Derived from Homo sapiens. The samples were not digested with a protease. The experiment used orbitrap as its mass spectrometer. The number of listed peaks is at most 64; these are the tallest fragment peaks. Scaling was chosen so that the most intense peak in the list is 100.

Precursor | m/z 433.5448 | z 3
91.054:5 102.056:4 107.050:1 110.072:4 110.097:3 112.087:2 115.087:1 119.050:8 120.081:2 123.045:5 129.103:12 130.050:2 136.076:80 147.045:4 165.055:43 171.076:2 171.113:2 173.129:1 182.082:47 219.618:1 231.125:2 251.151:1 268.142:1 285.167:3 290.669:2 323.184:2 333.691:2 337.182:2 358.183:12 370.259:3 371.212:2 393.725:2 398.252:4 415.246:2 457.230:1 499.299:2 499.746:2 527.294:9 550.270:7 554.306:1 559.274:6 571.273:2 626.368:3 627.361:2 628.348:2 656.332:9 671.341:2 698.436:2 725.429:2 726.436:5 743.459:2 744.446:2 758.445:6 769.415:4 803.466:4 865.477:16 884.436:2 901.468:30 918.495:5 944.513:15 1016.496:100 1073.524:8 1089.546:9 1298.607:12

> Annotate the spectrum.
- imm R-NH3, 112.087
- a2+, 115.087
- imm Y, 136.076
- y1+, 182.082
- b6++, 337.182
- b7++, 393.725
- b9-H2O++, 499.746
- b10-H2O++, 550.270
- b10++, 559.274
- b6-NH3+, 656.332
- b7-NH3+, 769.415
- b8-NH3+, 884.436
- b8+, 901.468
- b9+, 1016.496

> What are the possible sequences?
AARRSMIDDTY
Confidence: 99%
Close rivals: none found
Likely co-fragmented peptide: RQLEVVKSSSY, 3+, precursor 432.57. Ions: b2+ 285.167, b3+ 398.252, b4+ 527.294, y5+ 571.273, b5+ 626.368, b6+ 725.429